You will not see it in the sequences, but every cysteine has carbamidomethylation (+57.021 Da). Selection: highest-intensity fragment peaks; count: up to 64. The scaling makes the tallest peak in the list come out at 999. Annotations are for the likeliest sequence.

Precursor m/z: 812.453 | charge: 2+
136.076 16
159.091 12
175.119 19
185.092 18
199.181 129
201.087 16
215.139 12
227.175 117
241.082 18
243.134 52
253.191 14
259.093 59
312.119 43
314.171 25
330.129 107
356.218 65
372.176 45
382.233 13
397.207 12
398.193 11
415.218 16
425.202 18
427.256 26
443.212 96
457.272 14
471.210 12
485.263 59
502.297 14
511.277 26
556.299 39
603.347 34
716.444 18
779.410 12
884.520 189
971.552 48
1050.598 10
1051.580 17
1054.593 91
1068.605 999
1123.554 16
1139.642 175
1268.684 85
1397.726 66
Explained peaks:
- y1+, 175.119
- internal PS, 185.092
- a2+, 199.181
- internal EA, 201.087
- internal LT, 215.139
- b2+, 227.175
- internal EE-H2O, 241.082
- internal LE, 243.134
- internal EE, 259.093
- internal EEA-H2O, 312.119
- internal EEA, 330.129
- b3+, 356.218
- internal LEE, 372.176
- internal LEEA, 443.212
- b4+, 485.263
- y4+, 502.297
- b5+, 556.299
- y5+, 603.347
- y8+, 884.520
- y9+, 971.552
- y10-H2O+, 1050.598
- y10-NH3+, 1051.580
- y10+, 1068.605
- y11+, 1139.642
- y12+, 1268.684
- y13+, 1397.726
Suggested sequence: LLEEAPSPALTAE[+14.0157]LR
Chance of being right: 85%
Modified residues: methylation on E13; Elemental formula: C72H122N18O24; Share of listed intensity explained: 88%; Residues whose order the peaks leave open: P8-L10, A12-L14

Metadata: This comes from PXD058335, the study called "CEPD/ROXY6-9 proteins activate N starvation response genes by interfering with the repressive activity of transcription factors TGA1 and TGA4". The material is from Arabidopsis thaliana. Sample conditions: strain: Col-0; material: root; treatment: biotin 150 µM, 1 h; extract: streptavidin pull-down of biotinylated proteins. The digest was prepared with trypsin. Acquisition was done on Q Exactive HF. Charge deconvolution was applied to those fragments whose charge was readable.